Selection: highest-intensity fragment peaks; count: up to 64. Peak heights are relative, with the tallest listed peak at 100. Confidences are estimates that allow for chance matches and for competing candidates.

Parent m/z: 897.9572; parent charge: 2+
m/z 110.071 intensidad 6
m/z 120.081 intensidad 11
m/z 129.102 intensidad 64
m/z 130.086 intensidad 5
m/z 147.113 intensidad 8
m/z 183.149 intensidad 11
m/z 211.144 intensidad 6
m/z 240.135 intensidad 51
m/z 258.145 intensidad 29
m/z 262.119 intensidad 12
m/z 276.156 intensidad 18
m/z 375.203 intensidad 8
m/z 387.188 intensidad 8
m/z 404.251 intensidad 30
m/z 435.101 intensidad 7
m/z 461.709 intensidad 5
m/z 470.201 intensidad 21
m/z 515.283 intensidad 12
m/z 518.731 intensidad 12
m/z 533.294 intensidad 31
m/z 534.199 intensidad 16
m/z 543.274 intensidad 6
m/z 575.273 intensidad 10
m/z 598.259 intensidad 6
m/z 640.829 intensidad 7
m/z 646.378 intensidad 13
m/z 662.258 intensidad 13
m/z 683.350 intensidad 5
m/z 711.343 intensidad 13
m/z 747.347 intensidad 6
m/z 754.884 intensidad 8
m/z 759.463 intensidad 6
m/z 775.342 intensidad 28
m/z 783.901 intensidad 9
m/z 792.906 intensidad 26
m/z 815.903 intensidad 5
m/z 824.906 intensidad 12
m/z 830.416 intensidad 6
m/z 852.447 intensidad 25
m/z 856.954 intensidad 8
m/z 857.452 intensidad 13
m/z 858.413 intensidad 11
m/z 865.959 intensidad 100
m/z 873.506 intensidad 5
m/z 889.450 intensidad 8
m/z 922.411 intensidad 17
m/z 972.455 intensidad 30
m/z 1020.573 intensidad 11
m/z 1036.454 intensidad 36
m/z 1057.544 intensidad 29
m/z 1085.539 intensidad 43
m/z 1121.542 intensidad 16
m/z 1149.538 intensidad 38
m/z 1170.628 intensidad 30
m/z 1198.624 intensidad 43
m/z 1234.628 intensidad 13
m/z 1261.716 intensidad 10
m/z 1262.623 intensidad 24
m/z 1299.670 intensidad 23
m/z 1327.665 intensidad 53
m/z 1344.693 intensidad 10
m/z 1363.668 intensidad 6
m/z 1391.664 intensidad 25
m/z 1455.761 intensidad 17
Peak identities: 147.113 (y1) | 276.156 (y2) | 404.251 (y3) | 533.294 (y4) | 646.378 (y5) | 759.463 (y6) | 873.506 (y7) | 1020.573 (y8) | 1261.716 (y10) | 534.199 (b4) | 662.258 (b5) | 775.342 (b6) | 922.411 (b7) | 461.709 (b7^2) | 1036.454 (b8) | 518.731 (b8^2) | 1149.538 (b9) | 575.273 (b9^2) | 1262.623 (b10) | 1391.664 (b11) | 824.906 (b13^2) | 129.102 (y1-H2O) | 130.086 (y1-NH3) | 258.145 (y2-H2O) | 515.283 (y4-H2O) | 470.201 (b4-CH4SO) | 598.259 (b5-CH4SO) | 711.343 (b6-CH4SO) | 858.413 (b7-CH4SO) | 972.455 (b8-CH4SO) | 1085.539 (b9-CH4SO) | 1198.624 (b10-CH4SO) | 1327.665 (b11-CH4SO) | 1455.761 (b12-CH4SO) | 815.903 (b13-H2O^2) | 747.347 (a6) | 1121.542 (a9) | 1234.628 (a10) | 1363.668 (a11) | 865.959 (prec-CH4SO^2) | 889.450 (prec-NH3^2) | 375.203 (IFN internal) | 387.188 (EKE internal) | 120.081 (imm. F)
Sequences that fit:
- M(ox)RDDQIFNLIEKEK 99%
PTMs: oxidation on M1
Elemental formula: C77H127N21O26S
Theoretical neutral mass: 1793.8982 Da
Precursor error: +0.9 ppm
Share of listed intensity explained: 75%
Cleavages seen: 10 of 13
Order not fixed by the main ion series: M1-D4

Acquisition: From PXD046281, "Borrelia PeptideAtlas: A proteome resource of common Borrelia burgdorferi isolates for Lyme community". Origin (species): Borreliella burgdorferi. Sample details: run type: fraction series; strain: B31-5A4; extract: total proteome, high pH reversed-phase fractionation; fraction: fraction 14.